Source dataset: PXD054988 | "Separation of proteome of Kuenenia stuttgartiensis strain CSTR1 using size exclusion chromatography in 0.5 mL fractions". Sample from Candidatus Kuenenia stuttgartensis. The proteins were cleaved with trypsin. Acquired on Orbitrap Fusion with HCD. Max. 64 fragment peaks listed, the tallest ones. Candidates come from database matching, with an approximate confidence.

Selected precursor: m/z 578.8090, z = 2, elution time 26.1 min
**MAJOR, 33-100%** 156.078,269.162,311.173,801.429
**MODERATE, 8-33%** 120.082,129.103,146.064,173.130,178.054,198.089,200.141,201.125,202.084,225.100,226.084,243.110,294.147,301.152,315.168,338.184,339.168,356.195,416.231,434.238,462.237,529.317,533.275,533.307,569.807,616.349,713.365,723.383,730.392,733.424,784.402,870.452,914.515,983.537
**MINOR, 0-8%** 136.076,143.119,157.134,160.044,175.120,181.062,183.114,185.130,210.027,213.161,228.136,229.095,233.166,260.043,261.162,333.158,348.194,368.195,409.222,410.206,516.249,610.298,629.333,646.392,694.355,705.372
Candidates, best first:
1. QNIANSLFIH - 99%
Calculated mass: 1155.6037 Da
Precursor mass error: -0.2 ppm
Intensity explained: 71%
Cleavages seen: 8 of 9
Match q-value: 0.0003
Protein: 50S ribosomal protein L17 (rplQ, Q1Q167)
Species: Kuenenia stuttgartiensis
Termini: one end was not made by the enzyme
Ion assignments:
y1 156.078
y2 269.162
y3 416.231
y4 529.317
y5 616.349
y6 730.392
y7 801.429
y8 914.515
b2 243.110
b3 356.195
y6-NH3 713.365
y7-NH3 784.402
b2-H2O 225.100
b2-NH3 226.084
b3-H2O 338.184
b3-NH3 339.168
b4-H2O 409.222
b4-NH3 410.206
b6-H2O 610.298
b7-H2O 723.383
b8-H2O 870.452
b9-H2O 983.537
precursor-H2O^2+ 569.807
internal IA-CO 157.134
internal SL-CO 173.130
internal SL-H2O 183.114
internal IA 185.130
internal NI-CO 200.141
internal SL 201.125
internal NS 202.084
internal NI 228.136
internal LF-CO 233.166
internal LF 261.162
internal NSL 315.168
internal SLF 348.194
internal NSLF 462.237
Imm-F 120.082